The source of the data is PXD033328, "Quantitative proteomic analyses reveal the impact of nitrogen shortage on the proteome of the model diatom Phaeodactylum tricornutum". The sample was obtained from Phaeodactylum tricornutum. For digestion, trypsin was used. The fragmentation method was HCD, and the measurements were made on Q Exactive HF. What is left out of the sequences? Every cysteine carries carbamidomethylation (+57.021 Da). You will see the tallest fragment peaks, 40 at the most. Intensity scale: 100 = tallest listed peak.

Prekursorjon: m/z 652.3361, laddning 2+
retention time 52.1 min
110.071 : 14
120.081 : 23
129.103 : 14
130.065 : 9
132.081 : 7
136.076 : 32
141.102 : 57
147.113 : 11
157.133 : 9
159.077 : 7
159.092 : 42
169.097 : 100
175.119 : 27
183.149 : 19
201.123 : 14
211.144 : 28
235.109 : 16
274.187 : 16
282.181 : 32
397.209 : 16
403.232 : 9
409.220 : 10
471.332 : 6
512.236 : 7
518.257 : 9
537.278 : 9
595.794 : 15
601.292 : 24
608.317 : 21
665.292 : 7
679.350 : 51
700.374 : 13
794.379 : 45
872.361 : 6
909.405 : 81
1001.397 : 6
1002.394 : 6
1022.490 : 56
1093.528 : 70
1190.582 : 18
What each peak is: {"y1": 175.119, "y3": 409.220, "y4": 537.278, "y5": 608.317, "y6": 679.350, "y7": 794.379, "y8": 909.405, "y9": 1022.490, "y10": 1093.528, "y11": 1190.582, "y11^2+": 595.794, "b2": 211.144, "b3": 282.181, "a2": 183.149, "internal-PA-CO": 141.102, "internal-PA": 169.097, "internal-FS": 235.109, "internal-PAID": 397.209, "internal-PAIDD": 512.236, "imm(F)": 120.081}
Proposed peptides:
  IPAIDDAAQFSR	0.99
Modifications: none
Cleavages seen: 10 of 11
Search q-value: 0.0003
Species: Phaeodactylum tricornutum
Neutral mass: 1302.658 Da
Order not fixed by the main ion series: F10-S11
Probable second peptide in the scan: DATFHGADGEWVM[+15.9949]DEVR, 3+, precursor 650.95. Ions: y2 274.187, y3 403.232, y4 518.257, y5 665.292, b10 1001.397